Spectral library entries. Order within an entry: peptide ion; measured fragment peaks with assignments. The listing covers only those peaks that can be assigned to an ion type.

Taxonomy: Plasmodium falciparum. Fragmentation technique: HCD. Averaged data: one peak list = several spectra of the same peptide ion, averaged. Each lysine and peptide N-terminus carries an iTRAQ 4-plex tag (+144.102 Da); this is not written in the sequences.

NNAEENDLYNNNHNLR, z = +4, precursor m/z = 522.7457
• 102.06   48 (imm E)
• 110.07   29 (imm H)
• 136.08   100 (imm Y)
• 145.11   29 (whole tag)
• 175.12   29 (y1)
• 202.08   14 (int ND-28)
• 229.09   13 (int NN)
• 230.08   23 (int ND)
• 259.15   19 (b1)
• 288.20   13 (y2)
• 373.20   50 (b2)
• 402.25   33 (y3)
• 432.71   14 (y7-17^2+)
• 441.22   22 (y7^2+)
• 444.24   49 (b3)
• 514.24   15 (y8-17^2+)
• 539.31   20 (y4)
• 573.28   35 (b4)
• 574.27   14 (b4 isotope)
• 767.39   19 (y6)
• 881.44   25 (y7)
• 1044.50   12 (prec^2+)
Conf.: confident

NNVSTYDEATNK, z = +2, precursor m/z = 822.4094
• 136.08   13 (imm Y)
• 145.11   39 (whole tag)
• 259.15   20 (b1)
• 291.21   75 (y1)
• 345.20   15 (a2)
• 373.20   56 (b2)
• 388.23   27 (y2-17)
• 405.26   58 (y2)
• 444.27   85 (a3)
• 472.26   100 (b3)
• 506.31   71 (y3)
• 541.28   46 (b4-18)
• 559.29   27 (b4)
• 577.34   65 (y4)
• 642.33   21 (b5-18)
• 660.34   7 (b5)
• 688.38   22 (y5-18)
• 706.38   53 (y5)
• 804.39   67 (y6-17)
• 813.41   22 (prec-18^2+)
• 813.90   34 (prec-17^2+)
• 938.43   20 (b7)
• 984.48   20 (y7)
• 1085.52   11 (y8)
• 1172.55   10 (y9)
Conf.: confident

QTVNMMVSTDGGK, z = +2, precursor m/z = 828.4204
• 145.11   24 (whole tag)
• 273.17   32 (b1)
• 291.22   36 (y1)
• 348.24   10 (y2)
• 374.22   27 (b2)
• 405.26   100 (y3)
• 445.29   11 (a3)
• 473.29   17 (b3)
• 520.29   15 (y4)
• 587.33   48 (b4)
• 621.34   16 (y5)
• 690.37   10 (a5)
• 708.37   62 (y6)
• 718.37   36 (b5)
• 807.43   36 (y7)
• 819.41   16 (prec-18^2+)
• 819.91   36 (prec-17^2+)
• 849.41   20 (b6)
• 938.47   26 (y8)
• 948.48   16 (b7)
• 1069.52   15 (y9)
• 1183.56   21 (y10)
• 1282.63   9 (y11)
• 1383.67   12 (y12)
Conf.: confident

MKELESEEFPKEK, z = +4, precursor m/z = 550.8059
• 145.11   26 (whole tag)
• 291.21   97 (y1)
• 339.20   52 (b3^2+)
• 370.26   24 (int PK)
• 395.26   100 (y4^2+)
• 402.25   30 (y2-18)
• 420.26   23 (y2)
• 460.26   66 (b5^2+)
• 468.79   58 (y5^2+)
• 503.78   19 (b6^2+)
• 524.31   14 (y6-18^2+)
• 533.32   14 (y6^2+)
• 546.30   50 (prec-18^4+)
• 546.55   44 (prec-17^4+)
• 568.30   38 (b7^2+)
• 597.84   14 (y7^2+)
• 632.82   47 (b8^2+)
• 641.35   64 (y8^2+)
• 677.39   14 (b3)
• 696.87   12 (y9-18^2+)
• 705.87   22 (y9^2+)
• 789.51   34 (y4)
Conf.: confident

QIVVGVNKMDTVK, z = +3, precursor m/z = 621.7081
• 145.11   68 (whole tag)
• 273.17   79 (b1)
• 291.22   100 (y1)
• 386.25   49 (b2)
• 485.32   57 (b3)
• 491.33   85 (y3)
• 562.32   31 (y7^2+)
• 563.86   22 (b8^2+)
• 584.39   25 (b4)
• 606.36   35 (y4)
• 616.03   74 (prec-17^3+)
• 640.37   84 (y9^2+)
• 686.90   27 (b10^2+)
• 689.90   80 (y10^2+)
• 737.40   32 (y5)
• 739.44   68 (y11^2+)
• 795.98   62 (y12^2+)
• 1123.64   22 (y7)
• 1279.73   24 (y9)
Conf.: confident